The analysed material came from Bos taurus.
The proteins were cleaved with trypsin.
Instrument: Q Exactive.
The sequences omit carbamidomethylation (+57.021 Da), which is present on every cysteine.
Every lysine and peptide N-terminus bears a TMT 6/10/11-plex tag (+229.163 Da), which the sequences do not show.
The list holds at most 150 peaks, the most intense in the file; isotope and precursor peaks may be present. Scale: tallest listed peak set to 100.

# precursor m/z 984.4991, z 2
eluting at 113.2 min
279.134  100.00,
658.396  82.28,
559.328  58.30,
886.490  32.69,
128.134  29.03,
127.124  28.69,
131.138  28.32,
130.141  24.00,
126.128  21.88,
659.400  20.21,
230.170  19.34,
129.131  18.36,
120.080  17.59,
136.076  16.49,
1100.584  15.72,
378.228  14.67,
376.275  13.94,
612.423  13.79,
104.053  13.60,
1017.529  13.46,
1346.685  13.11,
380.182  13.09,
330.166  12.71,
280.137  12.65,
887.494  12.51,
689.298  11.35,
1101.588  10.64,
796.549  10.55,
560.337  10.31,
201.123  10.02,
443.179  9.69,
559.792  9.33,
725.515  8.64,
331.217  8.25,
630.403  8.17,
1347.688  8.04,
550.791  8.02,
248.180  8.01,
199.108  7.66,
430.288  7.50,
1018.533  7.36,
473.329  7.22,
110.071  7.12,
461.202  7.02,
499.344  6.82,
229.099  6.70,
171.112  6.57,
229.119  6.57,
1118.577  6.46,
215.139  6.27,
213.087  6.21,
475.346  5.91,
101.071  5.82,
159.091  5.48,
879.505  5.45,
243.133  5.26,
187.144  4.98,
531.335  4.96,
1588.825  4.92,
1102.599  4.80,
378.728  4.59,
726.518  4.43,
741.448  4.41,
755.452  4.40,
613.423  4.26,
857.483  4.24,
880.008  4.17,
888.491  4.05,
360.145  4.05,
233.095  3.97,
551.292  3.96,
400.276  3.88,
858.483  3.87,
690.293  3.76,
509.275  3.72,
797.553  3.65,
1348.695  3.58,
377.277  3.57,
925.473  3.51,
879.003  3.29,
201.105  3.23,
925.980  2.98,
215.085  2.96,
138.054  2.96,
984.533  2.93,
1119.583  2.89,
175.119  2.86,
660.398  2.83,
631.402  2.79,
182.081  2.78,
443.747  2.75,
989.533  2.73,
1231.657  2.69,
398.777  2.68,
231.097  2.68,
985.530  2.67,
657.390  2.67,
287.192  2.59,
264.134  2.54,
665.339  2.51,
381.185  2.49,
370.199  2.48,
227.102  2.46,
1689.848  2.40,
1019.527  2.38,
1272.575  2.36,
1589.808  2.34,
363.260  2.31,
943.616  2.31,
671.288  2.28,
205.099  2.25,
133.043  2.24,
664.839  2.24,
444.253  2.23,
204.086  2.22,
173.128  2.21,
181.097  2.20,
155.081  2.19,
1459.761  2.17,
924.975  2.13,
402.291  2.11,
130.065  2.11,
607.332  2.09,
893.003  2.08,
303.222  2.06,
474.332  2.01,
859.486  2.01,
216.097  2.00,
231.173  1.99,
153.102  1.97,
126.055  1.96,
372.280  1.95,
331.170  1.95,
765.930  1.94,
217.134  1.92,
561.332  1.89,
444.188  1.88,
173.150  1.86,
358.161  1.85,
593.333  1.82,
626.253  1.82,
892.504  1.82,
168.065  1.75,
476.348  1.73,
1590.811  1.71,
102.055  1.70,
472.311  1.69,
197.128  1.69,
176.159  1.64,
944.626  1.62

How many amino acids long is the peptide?
Residue count: 15.

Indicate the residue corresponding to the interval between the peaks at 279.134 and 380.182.
A gap of 101.048 fits threonine (T), residue mass 101.048.

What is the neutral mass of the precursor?
1966.984 Da. Working: subtract the proton mass 1.00728 from the m/z, then multiply by 2.

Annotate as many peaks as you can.
Imm-E	102.055
Imm-M	104.053
reporter ion	126.128
reporter ion	127.124
reporter ion	128.134
reporter ion	129.131
reporter ion	130.141
reporter ion	131.138
Imm-Y	136.076
TP-CO internal	171.112
TP-H2O internal	181.097
y1	182.081
TL-CO internal	187.144
VP internal	197.128
TP internal	199.108
PM-CO internal	201.105
VE-CO internal	201.123
MT-CO internal	205.099
ET-H2O internal	213.087
MT-H2O internal	215.085
TL internal	215.139
PM internal	229.099
VE internal	229.119
intact tag	230.170
ET internal	231.097
intact tag iso1	231.173
MT internal	233.095
LE internal	243.133
y2	279.134
y2 iso1	280.137
a1	303.222
TLD internal	330.166
TLD internal iso1	331.170
b1	331.217
DLE internal	358.161
y3	380.182
y3 iso1	381.185
a2	402.291
b2	430.288
a3	531.335
b3	559.328
a4	630.403
a4 iso1	631.402
b4	658.396
b4 iso1	659.400
b4 iso2	660.398
PMMTLD internal	689.298
b5	755.452
b6	886.490
b6 iso1	887.494
b6 iso2	888.491
a7	989.533
b7	1017.529
b7 iso1	1018.533
b8	1118.577
b8 iso1	1119.583
b9	1231.657
b10	1346.685
b10 iso1	1347.688
b10 iso2	1348.695
b11	1459.761
b12	1588.825
b13	1689.848

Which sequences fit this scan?
TVEVPMMTLDLETPY
Confidence in the match: 99%

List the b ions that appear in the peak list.
b1, b2, b3, b4, b5, b6, b7, b8, b9, b10, b11, b12 and b13.